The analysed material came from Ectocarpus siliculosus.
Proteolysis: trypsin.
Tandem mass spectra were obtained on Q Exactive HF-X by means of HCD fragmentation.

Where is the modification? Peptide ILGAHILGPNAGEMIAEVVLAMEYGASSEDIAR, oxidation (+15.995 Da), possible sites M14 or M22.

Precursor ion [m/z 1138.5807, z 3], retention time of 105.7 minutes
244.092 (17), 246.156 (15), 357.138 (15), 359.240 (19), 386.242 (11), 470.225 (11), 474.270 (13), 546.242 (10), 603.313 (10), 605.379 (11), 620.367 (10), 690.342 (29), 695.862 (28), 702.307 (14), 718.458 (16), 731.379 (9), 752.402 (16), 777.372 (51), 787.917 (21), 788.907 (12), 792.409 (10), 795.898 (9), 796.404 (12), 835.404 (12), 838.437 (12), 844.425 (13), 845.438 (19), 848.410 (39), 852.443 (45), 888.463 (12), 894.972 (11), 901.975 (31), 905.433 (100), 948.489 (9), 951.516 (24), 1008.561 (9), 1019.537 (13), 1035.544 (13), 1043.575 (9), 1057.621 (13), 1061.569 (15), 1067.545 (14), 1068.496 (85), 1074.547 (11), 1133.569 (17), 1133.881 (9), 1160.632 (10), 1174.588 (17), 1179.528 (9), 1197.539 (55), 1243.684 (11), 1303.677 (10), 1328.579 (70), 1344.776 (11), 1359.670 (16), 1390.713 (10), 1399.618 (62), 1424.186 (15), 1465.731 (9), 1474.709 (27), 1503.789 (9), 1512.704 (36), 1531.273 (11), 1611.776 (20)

The modification lies on M14, hence ILGAHILGPNAGEM(+15.99)IAEVVLAMEYGASSEDIAR. Checked against b17 2+ at 852.443, y12 at 1328.579 and y13 at 1399.618: M14 fits, no fit for M22.

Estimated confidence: 90%
Peaks accounted for:
246.16: y2
359.24: y3
474.27: y4
603.31: y5
690.34: y6
777.37: y7
848.41: y8
905.43: y9
1068.50: y10
1197.54: y11
1328.58: y12
1399.62: y13
1512.70: y14
1611.78: y15
605.38: b6
718.46: b7
1057.62: b11
1243.68: b13
1390.71: b14
695.86: b14 2+
1503.79: b15
752.40: b15 2+
787.92: b16 2+
852.44: b17 2+
901.98: b18 2+
951.52: b19 2+
1043.58: b21 2+
1179.53: y11-H2O